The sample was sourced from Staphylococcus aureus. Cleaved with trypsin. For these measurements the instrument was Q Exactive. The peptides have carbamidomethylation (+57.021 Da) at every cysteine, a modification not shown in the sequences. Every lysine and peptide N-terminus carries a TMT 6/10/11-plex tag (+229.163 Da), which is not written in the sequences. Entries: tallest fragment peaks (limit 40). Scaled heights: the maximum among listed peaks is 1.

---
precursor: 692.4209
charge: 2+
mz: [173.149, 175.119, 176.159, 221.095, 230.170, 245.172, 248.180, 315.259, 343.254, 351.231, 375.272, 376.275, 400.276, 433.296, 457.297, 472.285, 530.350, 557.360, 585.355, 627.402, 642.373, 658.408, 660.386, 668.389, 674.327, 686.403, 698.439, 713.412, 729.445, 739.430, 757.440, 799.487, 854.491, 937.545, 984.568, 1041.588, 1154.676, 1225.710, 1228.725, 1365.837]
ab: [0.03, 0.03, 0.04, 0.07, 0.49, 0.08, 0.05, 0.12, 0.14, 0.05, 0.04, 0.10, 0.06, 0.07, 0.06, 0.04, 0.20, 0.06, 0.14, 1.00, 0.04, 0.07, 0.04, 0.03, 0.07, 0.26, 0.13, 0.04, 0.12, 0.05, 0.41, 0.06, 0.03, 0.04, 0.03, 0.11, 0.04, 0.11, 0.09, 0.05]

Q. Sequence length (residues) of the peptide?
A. The peptide has 10 residues.

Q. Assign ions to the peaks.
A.
376.275 → y1 +K
433.296 → y2 +G
530.350 → y3 +P
627.402 → y4 +P
698.439 → y5 +A
799.487 → y6 +T
984.568 → y8 +GQ
1041.588 → y9 +G
343.254 → b1 +I
400.276 → b2 +G
457.297 → b3 +G
585.355 → b4 +Q
686.403 → b5 +T
757.440 → b6 +A
854.491 → b7 +P
668.389 → b5-18
739.430 → b6-18
315.259 → a1
557.360 → a4
658.408 → a5
729.445 → a6
230.170 → whole tag

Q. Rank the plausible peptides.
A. IGGQTAPPGK
Match confidence: firm, 99%
Also possible: none close